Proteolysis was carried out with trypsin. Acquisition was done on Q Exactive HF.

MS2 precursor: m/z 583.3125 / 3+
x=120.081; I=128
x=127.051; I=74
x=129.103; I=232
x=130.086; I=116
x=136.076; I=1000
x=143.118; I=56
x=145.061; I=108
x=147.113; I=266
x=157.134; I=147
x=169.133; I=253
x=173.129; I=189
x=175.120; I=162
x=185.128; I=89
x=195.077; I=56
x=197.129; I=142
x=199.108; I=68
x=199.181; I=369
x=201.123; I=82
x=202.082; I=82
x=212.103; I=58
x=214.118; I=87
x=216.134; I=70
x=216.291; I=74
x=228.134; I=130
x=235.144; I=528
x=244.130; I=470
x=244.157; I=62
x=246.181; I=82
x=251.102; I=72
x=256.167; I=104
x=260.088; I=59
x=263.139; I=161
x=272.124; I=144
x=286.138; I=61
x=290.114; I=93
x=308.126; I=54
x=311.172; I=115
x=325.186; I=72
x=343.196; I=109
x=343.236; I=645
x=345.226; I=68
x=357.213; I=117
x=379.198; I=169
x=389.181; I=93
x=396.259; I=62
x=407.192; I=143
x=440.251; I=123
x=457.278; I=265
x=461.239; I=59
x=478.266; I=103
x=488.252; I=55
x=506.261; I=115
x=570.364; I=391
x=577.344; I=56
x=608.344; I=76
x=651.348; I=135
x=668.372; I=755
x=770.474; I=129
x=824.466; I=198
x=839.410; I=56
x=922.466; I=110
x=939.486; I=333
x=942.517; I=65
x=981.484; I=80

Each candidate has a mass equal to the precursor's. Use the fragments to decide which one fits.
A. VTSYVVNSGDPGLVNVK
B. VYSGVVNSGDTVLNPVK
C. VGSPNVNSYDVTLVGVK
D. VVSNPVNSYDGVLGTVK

B, that is, VYSGVVNSGDTVLNPVK.

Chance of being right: 99%
Ions assigned: y1 147.113, y2 246.181, y3 343.236, y4 457.278, y5 570.364, y7 770.474, y9 942.517, b2 263.139, b4 407.192, b5 506.261, y1-H2O 129.103, y1-NH3 130.086, y4-NH3 440.251, b4-H2O 389.181, b5-H2O 488.252, a2 235.144, a4 379.198, a5 478.266, int SGV 244.130, int GVV 256.167, int SGD 260.088, int YSG-H2O 290.114, int YSG 308.126, int NPV 311.172, int LNP 325.186, int SGVV 343.196, Y immonium 136.076